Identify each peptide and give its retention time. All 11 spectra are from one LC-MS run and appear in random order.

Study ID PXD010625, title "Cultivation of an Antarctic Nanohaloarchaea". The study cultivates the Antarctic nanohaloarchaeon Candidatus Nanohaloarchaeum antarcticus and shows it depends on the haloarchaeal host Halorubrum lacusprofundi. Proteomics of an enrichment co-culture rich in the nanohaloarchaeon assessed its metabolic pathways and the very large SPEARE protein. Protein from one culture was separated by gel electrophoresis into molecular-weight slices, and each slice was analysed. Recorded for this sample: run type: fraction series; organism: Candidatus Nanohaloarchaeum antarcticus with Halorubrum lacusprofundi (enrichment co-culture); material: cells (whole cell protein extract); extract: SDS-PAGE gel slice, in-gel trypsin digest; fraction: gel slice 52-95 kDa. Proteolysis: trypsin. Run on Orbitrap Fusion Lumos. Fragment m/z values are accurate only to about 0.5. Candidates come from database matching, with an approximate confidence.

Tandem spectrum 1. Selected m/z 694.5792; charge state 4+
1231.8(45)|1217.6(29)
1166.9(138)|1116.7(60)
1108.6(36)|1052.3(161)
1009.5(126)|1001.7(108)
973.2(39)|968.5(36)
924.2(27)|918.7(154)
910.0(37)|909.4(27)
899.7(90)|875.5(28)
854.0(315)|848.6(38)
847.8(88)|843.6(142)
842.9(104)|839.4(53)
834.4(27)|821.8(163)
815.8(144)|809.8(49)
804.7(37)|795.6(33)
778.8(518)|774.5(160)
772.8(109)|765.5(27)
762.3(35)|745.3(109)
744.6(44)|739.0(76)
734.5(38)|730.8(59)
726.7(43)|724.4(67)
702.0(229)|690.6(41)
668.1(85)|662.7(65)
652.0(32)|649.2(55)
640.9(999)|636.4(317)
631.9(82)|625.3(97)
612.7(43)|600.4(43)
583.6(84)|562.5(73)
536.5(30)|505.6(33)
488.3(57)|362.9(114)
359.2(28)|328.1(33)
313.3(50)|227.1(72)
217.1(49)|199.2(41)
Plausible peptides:
1) TDPETETGFIHSTGHGVGLDVHESPR: 0.99
Labelled peaks: 217.1 is b2 | 313.3 is y5 2+ | 359.2 is y3 | 362.9 is y6 2+ | 488.3 is y4 | 583.6 is y11 2+ | 625.3 is y5 | 652.0 is y12 2+ | 668.1 is y19 3+ | 702.0 is y20 3+ | 724.4 is y6 | 730.8 is y14 2+ | 774.5 is y15 2+ | 778.8 is y22 3+ | 821.8 is y23 3+ | 839.4 is y7 | 842.9 is y16 2+ | 854.0 is y24 3+ | 899.7 is y17 2+ | 973.2 is y18 2+ | 1001.7 is y19 2+ | 1009.5 is y9 | 1052.3 is y20 2+ | 1108.6 is y10 | 1116.7 is y21 2+ | 1166.9 is y22 2+ | 1231.8 is y23 2+
tR = 28.6 min

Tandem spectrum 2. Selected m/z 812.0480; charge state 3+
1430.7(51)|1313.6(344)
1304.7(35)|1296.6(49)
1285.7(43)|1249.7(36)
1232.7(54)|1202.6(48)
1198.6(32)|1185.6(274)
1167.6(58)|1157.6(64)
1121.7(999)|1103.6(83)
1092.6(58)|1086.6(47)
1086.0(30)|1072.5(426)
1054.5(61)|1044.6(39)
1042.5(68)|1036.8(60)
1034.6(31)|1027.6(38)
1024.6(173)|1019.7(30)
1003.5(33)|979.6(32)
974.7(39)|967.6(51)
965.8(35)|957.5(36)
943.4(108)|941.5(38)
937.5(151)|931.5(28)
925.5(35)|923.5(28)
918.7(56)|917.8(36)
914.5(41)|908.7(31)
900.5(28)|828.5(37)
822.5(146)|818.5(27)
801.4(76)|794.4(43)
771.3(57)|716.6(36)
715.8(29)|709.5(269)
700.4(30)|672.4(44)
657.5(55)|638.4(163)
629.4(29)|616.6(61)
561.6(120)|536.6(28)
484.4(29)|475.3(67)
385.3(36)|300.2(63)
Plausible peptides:
1) DGVTFHNGDELQPSDIAYSVNR: 0.99
Labelled peaks: 475.3 is y4 | 561.6 is y10 2+ | 629.4 is a6 | 638.4 is y5 | 709.5 is y6 | 822.5 is y7 | 828.5 is b8 | 925.5 is b9-H2O | 937.5 is y8 | 943.4 is b9 | 1024.6 is y9 | 1054.5 is b10-H2O | 1072.5 is b10 | 1103.6 is y10-H2O | 1121.7 is y10 | 1167.6 is b11-H2O | 1185.6 is b11 | 1232.7 is y11-NH3 | 1249.7 is y11 | 1296.6 is b12-NH3 | 1313.6 is b12
tR = 32.3 min

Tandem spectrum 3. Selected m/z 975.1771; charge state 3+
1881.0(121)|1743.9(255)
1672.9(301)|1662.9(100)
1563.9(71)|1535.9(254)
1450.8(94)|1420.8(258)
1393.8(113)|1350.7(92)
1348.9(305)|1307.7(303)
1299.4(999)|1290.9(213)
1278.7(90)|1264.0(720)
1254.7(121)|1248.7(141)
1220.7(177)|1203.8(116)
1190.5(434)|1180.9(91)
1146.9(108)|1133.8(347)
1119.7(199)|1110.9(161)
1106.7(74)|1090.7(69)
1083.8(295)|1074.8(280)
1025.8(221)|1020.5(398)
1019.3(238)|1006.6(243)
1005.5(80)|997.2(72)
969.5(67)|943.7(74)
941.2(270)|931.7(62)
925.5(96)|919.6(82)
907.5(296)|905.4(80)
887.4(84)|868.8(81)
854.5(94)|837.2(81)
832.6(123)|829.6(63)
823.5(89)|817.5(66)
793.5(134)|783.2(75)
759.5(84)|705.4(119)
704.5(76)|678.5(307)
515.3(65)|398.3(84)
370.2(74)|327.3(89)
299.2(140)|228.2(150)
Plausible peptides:
1) GGLVAFNVEGVHAHDLSSILNDYGVAIR: 0.99
Labelled peaks: 228.2 is b3 | 299.2 is a4 | 327.3 is b4 | 370.2 is a5 | 398.3 is b5 | 515.3 is y5 | 678.5 is y6 | 759.5 is y14-H2O 2+ | 793.5 is y7 | 837.2 is y15 2+ | 907.5 is y8 | 941.2 is y17 2+ | 943.7 is b19-H2O 2+ | 969.5 is precursor-H2O 3+ | 1019.3 is y19 2+ | 1020.5 is y9 | 1074.8 is y20-H2O 2+ | 1083.8 is y20 2+ | 1133.8 is y10 | 1190.5 is y22 2+ | 1203.8 is y11-NH3 | 1220.7 is y11 | 1254.7 is y23-H2O 2+ | 1264.0 is y23 2+ | 1299.4 is y24 2+ | 1307.7 is y12 | 1348.9 is y25 2+ | 1420.8 is y13 | 1535.9 is y14 | 1672.9 is y15 | 1743.9 is y16 | 1881.0 is y17
tR = 39.3 min

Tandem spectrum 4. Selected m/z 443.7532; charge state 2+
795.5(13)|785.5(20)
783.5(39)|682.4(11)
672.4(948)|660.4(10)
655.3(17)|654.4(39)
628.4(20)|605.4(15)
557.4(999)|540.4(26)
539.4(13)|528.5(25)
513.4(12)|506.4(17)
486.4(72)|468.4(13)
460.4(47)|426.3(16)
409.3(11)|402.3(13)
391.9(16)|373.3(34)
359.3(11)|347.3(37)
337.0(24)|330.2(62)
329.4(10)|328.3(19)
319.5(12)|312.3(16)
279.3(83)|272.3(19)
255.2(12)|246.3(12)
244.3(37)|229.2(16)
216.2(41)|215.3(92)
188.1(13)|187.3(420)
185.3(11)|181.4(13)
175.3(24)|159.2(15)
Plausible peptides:
1) TIDPLTAR: 0.99
Labelled peaks: 175.3 is y1 | 187.3 is a2 | 215.3 is b2 | 279.3 is y5 2+ | 337.0 is y6 2+ | 347.3 is y3 | 460.4 is y4 | 557.4 is y5 | 654.4 is y6-H2O | 655.3 is y6-H2O iso1 | 672.4 is y6
tR = 28.1 min

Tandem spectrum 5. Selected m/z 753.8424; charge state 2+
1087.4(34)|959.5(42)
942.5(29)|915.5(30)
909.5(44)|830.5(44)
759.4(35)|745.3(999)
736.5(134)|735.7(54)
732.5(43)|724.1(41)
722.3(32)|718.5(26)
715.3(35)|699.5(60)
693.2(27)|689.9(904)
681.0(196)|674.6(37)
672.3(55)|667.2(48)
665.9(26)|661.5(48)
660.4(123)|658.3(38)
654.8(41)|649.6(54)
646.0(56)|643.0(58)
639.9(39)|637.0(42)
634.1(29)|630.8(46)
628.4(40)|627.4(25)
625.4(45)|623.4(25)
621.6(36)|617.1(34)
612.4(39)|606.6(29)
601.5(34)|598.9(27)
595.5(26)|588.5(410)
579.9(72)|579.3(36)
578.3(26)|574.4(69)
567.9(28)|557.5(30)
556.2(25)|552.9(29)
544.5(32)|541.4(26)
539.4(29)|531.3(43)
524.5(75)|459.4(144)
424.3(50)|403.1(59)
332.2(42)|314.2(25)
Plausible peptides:
1) [Acetyl]-SSDAQEASDDRRK: 0.99
Labelled peaks: 314.2 is b3-H2O | 332.2 is b3 | 403.1 is b4 | 459.4 is y3 | 531.3 is b5 | 574.4 is y4 | 588.5 is y10 2+ | 660.4 is b6 | 661.5 is b6 iso1 | 745.3 is precursor-H2O 2+ | 759.4 is y6-NH3 | 830.5 is y7-NH3 | 959.5 is y8-NH3
tR = 18.8 min

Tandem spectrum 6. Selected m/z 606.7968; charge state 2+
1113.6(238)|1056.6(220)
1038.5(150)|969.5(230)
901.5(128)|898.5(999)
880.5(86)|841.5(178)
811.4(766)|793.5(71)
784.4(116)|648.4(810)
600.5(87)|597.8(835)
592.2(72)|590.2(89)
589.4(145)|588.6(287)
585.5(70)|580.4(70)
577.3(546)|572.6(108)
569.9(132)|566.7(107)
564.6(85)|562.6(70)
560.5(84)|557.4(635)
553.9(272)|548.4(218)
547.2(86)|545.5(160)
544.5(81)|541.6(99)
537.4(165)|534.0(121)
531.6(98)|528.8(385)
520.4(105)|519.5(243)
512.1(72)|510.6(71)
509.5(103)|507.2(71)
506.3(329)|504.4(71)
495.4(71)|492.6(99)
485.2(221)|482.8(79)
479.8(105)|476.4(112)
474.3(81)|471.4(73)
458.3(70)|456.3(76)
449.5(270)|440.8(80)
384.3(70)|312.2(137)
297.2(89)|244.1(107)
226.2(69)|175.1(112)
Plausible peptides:
1) VGSASYAAGHHR: 0.99
Labelled peaks: 175.1 is y1 | 226.2 is b3-H2O | 244.1 is b3 | 297.2 is b4-H2O | 312.2 is y2 | 384.3 is b5-H2O | 485.2 is y9 2+ | 506.3 is y4 | 507.2 is y4 iso1 | 528.8 is y10 2+ | 537.4 is a6 | 547.2 is b6-H2O | 557.4 is y11 2+ | 577.3 is y5 | 597.8 is precursor-H2O 2+ | 648.4 is y6 | 811.4 is y7 | 880.5 is y8-H2O | 898.5 is y8 | 901.5 is b10 | 969.5 is y9 | 1038.5 is b11 | 1056.6 is y10 | 1113.6 is y11
tR = 18.8 min

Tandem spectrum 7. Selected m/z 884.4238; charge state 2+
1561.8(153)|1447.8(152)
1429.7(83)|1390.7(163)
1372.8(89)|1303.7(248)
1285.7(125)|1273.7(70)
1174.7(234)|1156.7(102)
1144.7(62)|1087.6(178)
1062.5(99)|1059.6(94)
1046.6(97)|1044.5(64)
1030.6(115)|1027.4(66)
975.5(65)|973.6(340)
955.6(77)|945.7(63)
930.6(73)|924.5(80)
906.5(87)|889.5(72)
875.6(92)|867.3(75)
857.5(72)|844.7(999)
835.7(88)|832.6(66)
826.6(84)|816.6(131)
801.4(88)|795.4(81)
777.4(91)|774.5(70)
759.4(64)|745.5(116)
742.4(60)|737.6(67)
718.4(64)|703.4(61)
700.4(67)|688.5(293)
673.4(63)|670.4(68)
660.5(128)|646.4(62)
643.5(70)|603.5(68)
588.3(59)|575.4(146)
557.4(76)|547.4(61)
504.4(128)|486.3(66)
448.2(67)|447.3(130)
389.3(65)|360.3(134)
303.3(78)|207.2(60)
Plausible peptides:
1) KLFDALGVEGGSESGNTS: 0.99
Labelled peaks: 207.2 is y2 | 303.3 is y3-H2O | 360.3 is y4-H2O | 389.3 is b3 | 447.3 is y5-H2O | 486.3 is b4-H2O | 504.4 is b4 | 547.4 is a5 | 557.4 is b5-H2O | 575.4 is b5 | 660.5 is a6 | 670.4 is b6-H2O | 688.5 is b6 | 745.5 is b7 | 777.4 is y9-H2O | 795.4 is y9 | 816.6 is a8 | 826.6 is b8-H2O | 844.7 is b8 | 875.6 is precursor-H2O 2+ | 906.5 is y10-H2O | 924.5 is y10 | 945.7 is a9 | 955.6 is b9-H2O | 973.6 is b9 | 1030.6 is b10 | 1062.5 is y12-H2O | 1087.6 is b11 | 1156.7 is b12-H2O | 1174.7 is b12 | 1285.7 is b13-H2O | 1303.7 is b13 | 1372.8 is b14-H2O | 1390.7 is b14 | 1429.7 is b15-H2O | 1447.8 is b15 | 1561.8 is b16
tR = 32.4 min

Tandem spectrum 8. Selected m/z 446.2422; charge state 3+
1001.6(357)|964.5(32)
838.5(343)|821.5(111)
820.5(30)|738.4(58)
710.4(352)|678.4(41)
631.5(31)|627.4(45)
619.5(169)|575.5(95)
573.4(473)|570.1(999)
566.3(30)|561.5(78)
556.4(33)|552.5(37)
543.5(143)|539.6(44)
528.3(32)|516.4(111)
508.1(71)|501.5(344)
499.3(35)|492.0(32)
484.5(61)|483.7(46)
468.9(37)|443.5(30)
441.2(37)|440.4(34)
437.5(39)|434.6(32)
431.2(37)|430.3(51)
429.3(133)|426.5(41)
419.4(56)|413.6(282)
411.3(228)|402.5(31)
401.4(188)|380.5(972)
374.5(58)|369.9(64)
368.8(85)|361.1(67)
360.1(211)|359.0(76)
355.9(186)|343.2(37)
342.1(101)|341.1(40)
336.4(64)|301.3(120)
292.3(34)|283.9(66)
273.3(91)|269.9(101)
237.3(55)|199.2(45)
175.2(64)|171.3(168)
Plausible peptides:
1) VVHYQHGDLLR: 0.99
Labelled peaks: 171.3 is a2 | 175.2 is y1 | 199.2 is b2 | 336.4 is b3 | 355.9 is y6 2+ | 380.5 is y9 3+ | 401.4 is y3 | 402.5 is y3 iso1 | 413.6 is y10 3+ | 468.9 is b8 2+ | 501.5 is y8 2+ | 516.4 is y4 | 556.4 is y5-NH3 | 570.1 is y9 2+ | 573.4 is y5 | 619.5 is y10 2+ | 627.4 is b5 | 710.4 is y6 | 820.5 is y7-H2O | 821.5 is b7 | 838.5 is y7 | 1001.6 is y8
tR = 24.2 min

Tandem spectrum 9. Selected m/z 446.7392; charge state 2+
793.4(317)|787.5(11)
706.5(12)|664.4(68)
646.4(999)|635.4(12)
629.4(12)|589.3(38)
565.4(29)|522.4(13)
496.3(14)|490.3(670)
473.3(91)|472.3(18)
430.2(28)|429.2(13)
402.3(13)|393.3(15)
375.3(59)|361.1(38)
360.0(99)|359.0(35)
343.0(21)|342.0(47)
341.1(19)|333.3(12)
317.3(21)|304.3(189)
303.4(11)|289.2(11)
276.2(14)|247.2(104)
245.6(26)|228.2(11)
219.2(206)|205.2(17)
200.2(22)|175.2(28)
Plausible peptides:
1) VFGVPSMR: 0.99
Labelled peaks: 175.2 is y1 | 219.2 is a2 | 245.6 is y4 2+ | 247.2 is b2 | 304.3 is b3 | 393.3 is y3 | 473.3 is y4-NH3 | 490.3 is y4 | 589.3 is y5 | 646.4 is y6 | 793.4 is y7
tR = 31.2 min

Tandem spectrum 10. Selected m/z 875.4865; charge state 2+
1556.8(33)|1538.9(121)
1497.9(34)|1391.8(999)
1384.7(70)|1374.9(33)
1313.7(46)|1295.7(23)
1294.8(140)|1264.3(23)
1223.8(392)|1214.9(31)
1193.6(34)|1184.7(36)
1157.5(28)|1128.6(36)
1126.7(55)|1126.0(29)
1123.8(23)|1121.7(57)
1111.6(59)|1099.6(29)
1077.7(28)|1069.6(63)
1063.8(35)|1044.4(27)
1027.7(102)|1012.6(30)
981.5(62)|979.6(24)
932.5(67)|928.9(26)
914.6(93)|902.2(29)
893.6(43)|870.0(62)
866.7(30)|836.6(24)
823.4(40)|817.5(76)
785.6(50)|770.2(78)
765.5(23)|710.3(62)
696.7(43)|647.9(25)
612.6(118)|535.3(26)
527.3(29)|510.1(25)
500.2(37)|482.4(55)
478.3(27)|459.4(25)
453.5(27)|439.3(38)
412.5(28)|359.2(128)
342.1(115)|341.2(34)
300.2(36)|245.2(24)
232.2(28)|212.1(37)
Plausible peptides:
1) NPFPAPVLENLVLNGR: 0.99
Labelled peaks: 212.1 is b2 | 232.2 is y2 | 341.2 is b3-H2O | 342.1 is b3-NH3 | 359.2 is b3 | 439.3 is b4-NH3 | 459.4 is y4 | 527.3 is b5 | 612.6 is y11 2+ | 647.9 is y12 2+ | 785.6 is y7 | 836.6 is b8 | 866.7 is precursor-H2O 2+ | 914.6 is y8 | 1027.7 is y9 | 1126.7 is y10 | 1223.8 is y11 | 1294.8 is y12 | 1295.7 is y12 iso1 | 1374.9 is y13-NH3 | 1391.8 is y13 | 1538.9 is y14
tR = 41.1 min

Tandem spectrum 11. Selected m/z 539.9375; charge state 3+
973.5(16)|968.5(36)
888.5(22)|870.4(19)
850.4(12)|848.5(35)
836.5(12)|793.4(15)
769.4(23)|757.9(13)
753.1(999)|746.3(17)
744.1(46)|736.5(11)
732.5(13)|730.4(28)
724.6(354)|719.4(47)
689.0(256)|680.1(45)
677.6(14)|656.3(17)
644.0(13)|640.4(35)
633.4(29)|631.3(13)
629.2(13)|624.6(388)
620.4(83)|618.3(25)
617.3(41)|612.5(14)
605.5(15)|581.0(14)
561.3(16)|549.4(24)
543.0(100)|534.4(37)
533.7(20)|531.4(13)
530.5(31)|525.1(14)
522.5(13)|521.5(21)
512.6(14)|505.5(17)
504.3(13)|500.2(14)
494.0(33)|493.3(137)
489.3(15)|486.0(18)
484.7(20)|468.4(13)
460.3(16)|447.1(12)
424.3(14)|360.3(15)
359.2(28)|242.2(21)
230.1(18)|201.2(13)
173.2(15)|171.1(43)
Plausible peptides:
1) LGAEYVPRDQEQGR: 0.99
Labelled peaks: 171.1 is b2 | 242.2 is b3 | 493.3 is y8 2+ | 543.0 is y9 2+ | 617.3 is y5 | 624.6 is y10 2+ | 633.4 is b6 | 680.1 is y11-H2O 2+ | 689.0 is y11 2+ | 724.6 is y12 2+ | 730.4 is b7 | 744.1 is y13-H2O 2+ | 753.1 is y13 2+ | 888.5 is y7 | 968.5 is y8-NH3
tR = 24.2 min